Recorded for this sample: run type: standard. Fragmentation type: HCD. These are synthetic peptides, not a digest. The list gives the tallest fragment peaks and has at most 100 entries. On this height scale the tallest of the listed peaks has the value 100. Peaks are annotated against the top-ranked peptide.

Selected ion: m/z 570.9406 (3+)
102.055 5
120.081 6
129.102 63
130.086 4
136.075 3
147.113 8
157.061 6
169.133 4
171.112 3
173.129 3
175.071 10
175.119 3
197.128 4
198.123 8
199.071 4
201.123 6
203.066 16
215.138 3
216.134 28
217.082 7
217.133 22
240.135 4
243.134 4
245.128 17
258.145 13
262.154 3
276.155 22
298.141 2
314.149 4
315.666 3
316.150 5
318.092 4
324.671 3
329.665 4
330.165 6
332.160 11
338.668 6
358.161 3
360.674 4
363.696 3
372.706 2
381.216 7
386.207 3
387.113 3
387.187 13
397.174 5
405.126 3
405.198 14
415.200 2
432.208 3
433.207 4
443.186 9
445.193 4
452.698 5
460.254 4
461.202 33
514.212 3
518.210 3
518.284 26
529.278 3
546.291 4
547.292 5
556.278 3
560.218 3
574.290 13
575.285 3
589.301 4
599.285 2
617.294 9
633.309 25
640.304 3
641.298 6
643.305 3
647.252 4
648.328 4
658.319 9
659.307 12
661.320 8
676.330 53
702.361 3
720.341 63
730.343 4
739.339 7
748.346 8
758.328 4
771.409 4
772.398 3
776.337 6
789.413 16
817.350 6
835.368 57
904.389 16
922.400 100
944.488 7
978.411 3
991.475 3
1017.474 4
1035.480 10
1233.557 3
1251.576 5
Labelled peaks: 147.113 -> y1; 276.155 -> y2; 405.198 -> y3; 518.284 -> y4; 633.309 -> y5; 720.341 -> y6; 360.674 -> y6(2+); 835.368 -> y7; 922.400 -> y8; 1035.480 -> y9; 748.346 -> y13(2+); 216.134 -> b2; 460.254 -> b4; 547.292 -> b5; 676.330 -> b6; 338.668 -> b6(2+); 789.413 -> b7; 991.475 -> b9; 129.102 -> y1-H2O; 130.086 -> y1-NH3; 258.145 -> y2-H2O; 387.187 -> y3-H2O; 817.350 -> y7-H2O; 904.389 -> y8-H2O; 452.698 -> y8-H2O(2+); 1017.474 -> y9-H2O; 1233.557 -> y11-H2O; 739.339 -> y13-H2O(2+); 198.123 -> b2-H2O; 529.278 -> b5-H2O; 658.319 -> b6-H2O; 659.307 -> b6-NH3; 329.665 -> b6-H2O(2+); 771.409 -> b7-H2O; 386.207 -> b7-H2O(2+); 173.129 -> int. LS-CO; 175.071 -> int. SD-CO; 199.071 -> int. SE-H2O; 201.123 -> int. LS; 203.066 -> int. SD; 215.138 -> int. EL-CO; 217.082 -> int. SE; 217.133 -> int. PF-CO; 243.134 -> int. EL; 245.128 -> int. PF; 298.141 -> int. LSD-H2O; 314.149 -> int. PFS-H2O; 316.150 -> int. LSD; 318.092 -> int. DSD; 330.165 -> int. SEL; 332.160 -> int. PFS; 358.161 -> int. DLE; 405.126 -> int. SDSD; 445.193 -> int. ELSD; 461.202 -> int. PFSE; 574.290 -> int. PFSEL; 661.320 -> int. PFSELS; 102.055 -> Imm-E; 120.081 -> Imm-F
Proposed peptide: SKPFSELSDSDLEEK - secure
Molecular formula: C73H115N17O30 | Error: +0.2 ppm | Bonds covered: 12 of 14 | Precursor neutral mass: 1709.800 Da